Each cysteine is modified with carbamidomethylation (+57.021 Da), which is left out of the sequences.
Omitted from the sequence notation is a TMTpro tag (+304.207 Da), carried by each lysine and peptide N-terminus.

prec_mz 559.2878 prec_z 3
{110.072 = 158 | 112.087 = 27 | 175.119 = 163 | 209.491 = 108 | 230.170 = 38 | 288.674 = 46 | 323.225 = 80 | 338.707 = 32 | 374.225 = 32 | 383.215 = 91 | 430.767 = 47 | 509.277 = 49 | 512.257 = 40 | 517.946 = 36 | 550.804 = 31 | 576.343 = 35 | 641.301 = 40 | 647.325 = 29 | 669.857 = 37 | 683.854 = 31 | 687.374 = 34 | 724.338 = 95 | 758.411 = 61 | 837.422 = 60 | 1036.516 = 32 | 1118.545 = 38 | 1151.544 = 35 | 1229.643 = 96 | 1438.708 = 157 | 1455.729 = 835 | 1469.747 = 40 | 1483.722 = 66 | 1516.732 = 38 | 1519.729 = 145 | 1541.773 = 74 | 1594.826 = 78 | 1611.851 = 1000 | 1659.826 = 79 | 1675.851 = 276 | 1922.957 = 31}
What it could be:
- RDQALM(+15.99)EEHAR - 0.99
PTMs: oxidation on M6 | Formula: C62[13C]7H115N21[15N]2O23S | Theoretical neutral mass: 1674.8432 Da | Precursor mass error: -1.0 ppm | Explained intensity: 32% | Bond coverage: 5 of 10 | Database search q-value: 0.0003 | Protein: Alpha-actinin-1 isoform X4 (ACTN1, A0A9F2QB36) | Species: Python bivittatus | Measured neutral mass: 1674.842 Da
Annotated peaks:
110.072: Imm-H
112.087: Imm-R-NH3
175.119: y1
288.674: b2^2+
383.215: y3
509.277: b6-H2O^2+
512.257: y4
576.343: b2
641.301: y5
647.325: b8^2+
687.374: b3-NH3
724.338: y6-CH4SO
758.411: b4-NH3
837.422: y7-CH4SO
1036.516: y9-CH4SO
1151.544: y10-CH4SO
1229.643: b8-CH4SO
1483.722: b10-H2O
1675.851: prec

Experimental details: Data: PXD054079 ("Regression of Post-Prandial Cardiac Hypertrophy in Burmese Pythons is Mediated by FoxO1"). Sample: Python bivittatus. The sample: material: heart ventricle tissue; mixed: pooled feeding timepoints (TMT multiplex). Digestion was done with trypsin. MS used: Q Exactive HF-X. Fragment m/z values are singly charged equivalents where a charge could be assigned, and as recorded otherwise.